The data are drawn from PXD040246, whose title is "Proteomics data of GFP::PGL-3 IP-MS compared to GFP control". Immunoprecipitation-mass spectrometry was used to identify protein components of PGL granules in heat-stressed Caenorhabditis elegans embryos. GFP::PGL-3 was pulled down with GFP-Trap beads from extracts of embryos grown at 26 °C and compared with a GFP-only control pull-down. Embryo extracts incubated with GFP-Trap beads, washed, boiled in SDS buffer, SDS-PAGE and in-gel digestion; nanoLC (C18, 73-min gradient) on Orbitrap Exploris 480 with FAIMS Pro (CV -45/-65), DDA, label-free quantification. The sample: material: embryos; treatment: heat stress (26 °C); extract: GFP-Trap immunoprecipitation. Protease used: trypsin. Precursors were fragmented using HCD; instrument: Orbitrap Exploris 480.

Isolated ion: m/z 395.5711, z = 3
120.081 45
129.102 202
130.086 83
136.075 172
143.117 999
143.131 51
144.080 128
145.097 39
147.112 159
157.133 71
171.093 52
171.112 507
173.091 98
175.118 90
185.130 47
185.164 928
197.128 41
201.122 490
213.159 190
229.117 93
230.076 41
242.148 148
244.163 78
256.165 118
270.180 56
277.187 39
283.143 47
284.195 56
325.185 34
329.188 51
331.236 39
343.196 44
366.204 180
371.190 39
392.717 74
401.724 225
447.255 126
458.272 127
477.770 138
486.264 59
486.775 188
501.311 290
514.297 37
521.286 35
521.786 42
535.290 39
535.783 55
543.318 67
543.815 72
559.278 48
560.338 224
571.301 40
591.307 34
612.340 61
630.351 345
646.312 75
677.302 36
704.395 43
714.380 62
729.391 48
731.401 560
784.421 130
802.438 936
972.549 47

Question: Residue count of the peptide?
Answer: Residue count: 11.

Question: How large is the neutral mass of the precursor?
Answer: Mass (neutral) 1183.691 Da, computed as (m/z − 1.00728) × 3.

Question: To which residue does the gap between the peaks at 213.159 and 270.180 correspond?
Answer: Gap: 57.021 | Match: glycine (G) | Residue mass: 57.021

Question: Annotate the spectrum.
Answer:
y1 +K: 147.112
y2 +P: 244.163
y4 +TR: 501.311
y5 +E: 630.351
y6 +T: 731.401
y6^2+: 366.204
y7 +A: 802.438
y7^2+: 401.724
y9 +GI: 972.549
y9^2+: 486.775
y10^2+ +L: 543.318
b2 +VL: 213.159
b3 +G: 270.180
y1-18: 129.102
y1-17: 130.086
y5-18: 612.340
y6-17: 714.380
y7-18: 784.421
y7-18^2+: 392.717
y9-18^2+: 477.770
a2: 185.164
internal-LG-28: 143.117
internal-AT-28: 145.097
internal-LG: 171.112
internal-AT: 173.091
internal-GIA: 242.148
internal-LGI: 284.195
internal-GIAT: 343.196
y10^2+ isotope: 543.815

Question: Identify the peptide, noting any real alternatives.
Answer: {"VLGIATETRPK": "confident"}

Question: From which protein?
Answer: SWI/SNF chromatin-remodeling accessory subunit 2 (swsn-2.2, O02101), residues 237 to 247.

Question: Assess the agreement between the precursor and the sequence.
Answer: Expected m/z 395.5714; deviation -0.8 ppm.

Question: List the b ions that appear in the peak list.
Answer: b2 and b3.

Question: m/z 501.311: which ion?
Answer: The ion at m/z 501.311 is y4, corresponding to the last 4 residues (TRPK), charge 1+.